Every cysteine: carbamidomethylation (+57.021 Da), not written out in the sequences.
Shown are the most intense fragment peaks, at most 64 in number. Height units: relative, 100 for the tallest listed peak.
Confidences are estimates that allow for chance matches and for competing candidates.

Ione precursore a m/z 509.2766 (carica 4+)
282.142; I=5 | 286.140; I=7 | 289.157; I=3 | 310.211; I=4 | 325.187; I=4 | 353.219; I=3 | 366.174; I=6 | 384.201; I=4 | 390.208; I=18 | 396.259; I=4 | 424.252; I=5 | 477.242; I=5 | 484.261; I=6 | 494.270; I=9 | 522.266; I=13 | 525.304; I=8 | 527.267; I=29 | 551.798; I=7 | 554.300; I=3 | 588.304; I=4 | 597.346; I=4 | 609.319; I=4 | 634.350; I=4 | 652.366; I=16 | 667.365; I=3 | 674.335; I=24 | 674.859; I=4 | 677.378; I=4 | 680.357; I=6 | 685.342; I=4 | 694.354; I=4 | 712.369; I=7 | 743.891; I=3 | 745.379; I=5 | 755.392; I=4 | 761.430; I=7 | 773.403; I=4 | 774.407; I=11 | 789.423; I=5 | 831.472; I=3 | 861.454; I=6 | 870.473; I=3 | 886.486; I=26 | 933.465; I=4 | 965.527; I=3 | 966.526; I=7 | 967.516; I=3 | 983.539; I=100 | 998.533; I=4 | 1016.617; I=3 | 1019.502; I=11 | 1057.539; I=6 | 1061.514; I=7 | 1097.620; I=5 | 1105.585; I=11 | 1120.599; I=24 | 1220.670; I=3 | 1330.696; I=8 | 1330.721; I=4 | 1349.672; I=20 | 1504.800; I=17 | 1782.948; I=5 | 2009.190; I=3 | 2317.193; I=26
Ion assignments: no ion series assigned
Putative peptide: unidentified
Neutral mass: 2033.077 Da

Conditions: Sample source (organism): Mus musculus. Conditions of this sample: treatment: proximity-dependent biotinylation of Lima1 interactors; extract: anti-biotin antibody enrichment of biotinylated peptides. The digesting enzyme was trypsin. Source instrument: timsTOF Pro. Fragment peaks have been charge-reduced to 1+ wherever their charge could be determined.